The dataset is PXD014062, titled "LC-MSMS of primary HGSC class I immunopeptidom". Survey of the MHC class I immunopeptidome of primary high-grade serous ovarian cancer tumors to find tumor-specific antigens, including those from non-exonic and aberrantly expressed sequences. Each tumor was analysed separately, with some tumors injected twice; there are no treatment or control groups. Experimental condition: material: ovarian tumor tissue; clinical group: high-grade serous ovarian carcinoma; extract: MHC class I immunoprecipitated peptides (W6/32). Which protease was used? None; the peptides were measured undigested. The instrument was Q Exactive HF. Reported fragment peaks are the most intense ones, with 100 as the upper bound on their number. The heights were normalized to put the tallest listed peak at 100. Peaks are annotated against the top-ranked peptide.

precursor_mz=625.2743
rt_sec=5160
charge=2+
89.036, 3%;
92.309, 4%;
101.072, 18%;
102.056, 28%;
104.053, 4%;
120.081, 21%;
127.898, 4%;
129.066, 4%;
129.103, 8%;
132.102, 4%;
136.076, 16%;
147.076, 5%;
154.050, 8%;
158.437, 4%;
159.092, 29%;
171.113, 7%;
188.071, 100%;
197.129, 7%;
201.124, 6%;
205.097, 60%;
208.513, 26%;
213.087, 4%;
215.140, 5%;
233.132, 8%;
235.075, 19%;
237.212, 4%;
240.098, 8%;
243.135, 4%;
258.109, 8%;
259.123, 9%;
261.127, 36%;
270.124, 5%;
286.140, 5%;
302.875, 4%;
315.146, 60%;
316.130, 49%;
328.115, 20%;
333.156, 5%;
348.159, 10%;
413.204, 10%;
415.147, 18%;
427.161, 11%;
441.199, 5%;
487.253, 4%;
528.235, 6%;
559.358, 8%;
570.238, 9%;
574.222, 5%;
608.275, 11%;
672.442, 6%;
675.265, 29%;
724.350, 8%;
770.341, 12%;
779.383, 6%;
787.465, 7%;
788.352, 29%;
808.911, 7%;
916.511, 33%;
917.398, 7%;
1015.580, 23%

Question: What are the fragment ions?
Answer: y1 +W (205.097) | y2 +Q (333.156) | b2 +M(+15.99)L (261.127) | b3 +S (348.159) | b6 +PDD (675.265) | b7 +I (788.352) | b8 +E (917.398) | y2-H2O (315.146) | y2-NH3 (316.130) | b2-CH4SO (197.129) | b7-CH4SO (724.350) | b7-H2O (770.341) | a2 (233.132) | internal PDD (328.115) | internal LSPD (413.204) | internal SPDD (415.147) | internal PDDI (441.199) | internal PDDIE (570.238) | Imm-Q (101.072) | Imm-E (102.056) | Imm-M (104.053) | Imm-W (159.092)

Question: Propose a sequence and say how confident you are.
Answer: M(+15.99)LSPDDIEQW (0.99)